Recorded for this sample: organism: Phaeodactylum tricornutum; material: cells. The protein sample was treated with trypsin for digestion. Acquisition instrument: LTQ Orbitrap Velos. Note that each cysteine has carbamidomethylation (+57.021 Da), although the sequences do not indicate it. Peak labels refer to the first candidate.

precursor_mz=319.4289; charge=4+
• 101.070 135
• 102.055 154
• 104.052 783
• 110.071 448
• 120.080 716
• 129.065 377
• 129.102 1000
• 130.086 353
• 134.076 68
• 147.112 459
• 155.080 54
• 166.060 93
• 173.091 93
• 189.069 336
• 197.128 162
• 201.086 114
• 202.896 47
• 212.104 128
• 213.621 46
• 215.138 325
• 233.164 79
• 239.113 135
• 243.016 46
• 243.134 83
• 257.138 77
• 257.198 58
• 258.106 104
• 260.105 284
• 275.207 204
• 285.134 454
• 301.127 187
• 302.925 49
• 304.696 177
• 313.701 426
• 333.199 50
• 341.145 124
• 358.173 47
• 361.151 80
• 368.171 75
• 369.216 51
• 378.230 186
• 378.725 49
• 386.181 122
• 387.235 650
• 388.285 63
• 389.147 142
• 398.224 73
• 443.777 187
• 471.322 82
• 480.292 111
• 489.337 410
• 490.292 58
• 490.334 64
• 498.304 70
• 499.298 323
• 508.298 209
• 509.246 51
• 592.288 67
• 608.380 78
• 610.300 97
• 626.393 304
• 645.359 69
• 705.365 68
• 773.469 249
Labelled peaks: 101.07 = internal GA-CO; 102.06 = imm(E); 104.05 = imm(M); 110.07 = imm(H); 120.08 = imm(F); 129.07 = internal GA; 129.10 = y(1)-H2O; 130.09 = y(1)-NH3; 147.11 = y(1); 173.09 = internal AE-CO; 189.07 = b(2); 197.13 = internal TL-H2O; 201.09 = internal AE; 215.14 = internal TL; 239.11 = internal HT; 243.13 = internal EI; 257.14 = internal FH-CO; 257.20 = y(2)-H2O; 258.11 = internal GAE; 260.11 = b(3); 275.21 = y(2); 285.13 = internal FH; 304.70 = y(5)-H2O^2; 313.70 = y(5)^2; 361.15 = a(4); 368.17 = internal FHT-H2O; 378.23 = y(6)-H2O^2; 378.73 = y(6)-NH3^2; 386.18 = internal FHT; 387.24 = y(6)^2; 389.15 = b(4); 443.78 = y(7)^2; 471.32 = y(4)-H2O; 480.29 = internal HTLK; 489.34 = y(4); 499.30 = y(8)-H2O^2; 508.30 = y(8)^2; 608.38 = y(5)-H2O; 626.39 = y(5); 773.47 = y(6)
Ranked matches:
1) MGAEIFHTLKK, secure, 99%
Modifications: none
Formula: C58H95N15O15S
Calculated monoisotopic mass: 1273.6853 Da
Bonds covered: 8 of 10
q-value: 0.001
Precursor neutral mass: 1273.686 Da
Residues the ladder does not order: M1-G2, T8-L9